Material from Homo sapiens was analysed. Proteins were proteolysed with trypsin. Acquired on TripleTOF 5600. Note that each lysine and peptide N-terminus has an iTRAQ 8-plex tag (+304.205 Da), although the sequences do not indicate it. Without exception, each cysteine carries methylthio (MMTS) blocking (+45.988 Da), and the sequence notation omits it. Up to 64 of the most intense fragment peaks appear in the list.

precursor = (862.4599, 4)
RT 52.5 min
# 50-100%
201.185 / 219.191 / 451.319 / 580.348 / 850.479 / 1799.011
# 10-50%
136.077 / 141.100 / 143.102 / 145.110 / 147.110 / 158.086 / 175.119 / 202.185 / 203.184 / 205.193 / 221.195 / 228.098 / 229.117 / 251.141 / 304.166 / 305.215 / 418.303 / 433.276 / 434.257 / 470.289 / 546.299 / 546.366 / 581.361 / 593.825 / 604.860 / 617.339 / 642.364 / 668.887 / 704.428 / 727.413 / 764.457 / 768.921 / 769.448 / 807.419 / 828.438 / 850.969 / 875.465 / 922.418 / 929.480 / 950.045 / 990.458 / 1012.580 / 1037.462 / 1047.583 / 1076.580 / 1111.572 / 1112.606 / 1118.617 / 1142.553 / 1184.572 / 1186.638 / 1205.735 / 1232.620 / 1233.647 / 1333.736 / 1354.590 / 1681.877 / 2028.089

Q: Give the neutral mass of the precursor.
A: 3445.810 Da, found by subtracting 1.00728 from the m/z and multiplying the difference by 4.

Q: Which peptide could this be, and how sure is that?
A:
#1 IKWGDAGAEYVVESTGVFTTM[+15.9949]EK - 99%

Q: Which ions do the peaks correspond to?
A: 136.077 = immonium Y, 304.166 = int GVF, 305.215 = intact tag, 418.303 = b1, 451.319 = y1, 604.860 = b5++, 668.887 = b7++, 704.428 = b8++, 768.921 = b9++, 828.438 = y4, 850.479 = b10++, 929.480 = y5, 1076.580 = y6, 1799.011 = b11

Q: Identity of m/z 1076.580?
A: What appears at m/z 1076.580 is y6, namely the last 6 residues (FTTMEK), charge 1+.